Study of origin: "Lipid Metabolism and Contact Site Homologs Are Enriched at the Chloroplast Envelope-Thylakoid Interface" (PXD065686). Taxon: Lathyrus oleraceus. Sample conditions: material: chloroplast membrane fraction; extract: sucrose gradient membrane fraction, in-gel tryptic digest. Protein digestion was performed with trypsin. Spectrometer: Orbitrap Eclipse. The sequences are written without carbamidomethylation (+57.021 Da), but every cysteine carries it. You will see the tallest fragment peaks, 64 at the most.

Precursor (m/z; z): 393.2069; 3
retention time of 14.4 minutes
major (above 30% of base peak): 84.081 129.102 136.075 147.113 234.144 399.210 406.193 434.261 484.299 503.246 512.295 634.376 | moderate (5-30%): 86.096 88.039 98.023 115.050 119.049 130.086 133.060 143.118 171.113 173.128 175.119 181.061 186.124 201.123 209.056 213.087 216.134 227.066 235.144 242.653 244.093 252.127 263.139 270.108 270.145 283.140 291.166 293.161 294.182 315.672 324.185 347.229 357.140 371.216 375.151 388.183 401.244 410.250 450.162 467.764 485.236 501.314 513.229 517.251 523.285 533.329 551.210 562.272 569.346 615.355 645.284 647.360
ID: DQDGKTVSLSK
Probability correct: 99%
Modified residues: none; Chemical formula: C48H84N14O20; Monoisotopic mass: 1176.5986 Da; Intensity explained: 38%; Bonds covered: 8 of 10; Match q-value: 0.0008; Species: Pisum sativum; Residues whose order the peaks leave open: D1-Q2, G4-K5
Fragment matches:
imm(K-NH3): 84.081
imm(L/I): 86.096
a1: 88.039
y1-H2O: 129.102
y1-NH3: 130.086
y1: 147.113
y2-H2O: 216.134
b2-NH3: 227.066
y2: 234.144
b2: 244.093
y3: 347.229
y8-H2O++: 401.244
y8++: 410.250
y4: 434.261
y9++: 467.764
y10-NH3++: 523.285
y5: 533.329
y6: 634.376
b6: 645.284
Probable co-eluting peptide: GRGQIYPDGSK (3+), giving y3 291.166, b4 399.210, y4 406.193, y5 503.246, b5 512.295